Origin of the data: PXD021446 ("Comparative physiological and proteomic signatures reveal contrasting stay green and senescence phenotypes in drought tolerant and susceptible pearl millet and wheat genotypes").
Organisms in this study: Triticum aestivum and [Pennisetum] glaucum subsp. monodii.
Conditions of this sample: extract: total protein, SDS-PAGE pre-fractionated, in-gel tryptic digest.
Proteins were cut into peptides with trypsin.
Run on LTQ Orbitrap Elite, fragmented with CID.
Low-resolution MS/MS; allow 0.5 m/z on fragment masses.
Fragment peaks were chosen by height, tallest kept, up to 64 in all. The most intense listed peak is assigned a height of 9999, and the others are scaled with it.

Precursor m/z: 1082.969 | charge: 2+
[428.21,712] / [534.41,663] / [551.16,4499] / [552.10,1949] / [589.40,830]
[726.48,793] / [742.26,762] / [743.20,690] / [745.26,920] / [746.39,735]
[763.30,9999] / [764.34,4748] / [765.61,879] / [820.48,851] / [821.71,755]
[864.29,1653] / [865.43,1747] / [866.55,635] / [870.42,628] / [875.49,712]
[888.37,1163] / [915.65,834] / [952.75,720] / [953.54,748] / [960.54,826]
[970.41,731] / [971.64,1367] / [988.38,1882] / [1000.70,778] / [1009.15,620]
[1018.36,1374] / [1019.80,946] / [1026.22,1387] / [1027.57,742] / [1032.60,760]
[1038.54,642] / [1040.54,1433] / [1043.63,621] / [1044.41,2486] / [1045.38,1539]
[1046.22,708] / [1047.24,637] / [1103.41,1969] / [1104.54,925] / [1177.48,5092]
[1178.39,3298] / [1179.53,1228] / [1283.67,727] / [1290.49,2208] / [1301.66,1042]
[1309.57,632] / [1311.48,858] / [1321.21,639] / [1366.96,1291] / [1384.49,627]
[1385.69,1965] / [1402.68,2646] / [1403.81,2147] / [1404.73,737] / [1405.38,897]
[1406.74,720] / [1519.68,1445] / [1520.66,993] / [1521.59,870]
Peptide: N[Deamidated]GDGTSLNDLDPTTPDNFDR (0.80)
Precursor neutral mass: 2163.923 Da
Matched peaks:
y6 763.30
y10 1177.48
y6+i 764.34
y4 551.16
y10+i 1178.39
b14 1402.68
y9-18 1044.41
y11 1290.49
b14+i 1403.81
b11 1103.41
y4+i 552.10
b10 988.38
y7 864.29
y9-18+i 1045.38
y13 1519.68
b13 1301.66
y13+i 1520.66
b11+i 1104.54
y6-18 745.26
y12 1405.38
y10^2 589.40
b8-18 742.26
b10-18 970.41
b13-18 1283.67
b5-18 428.21
b9 875.49
b14-18 1384.49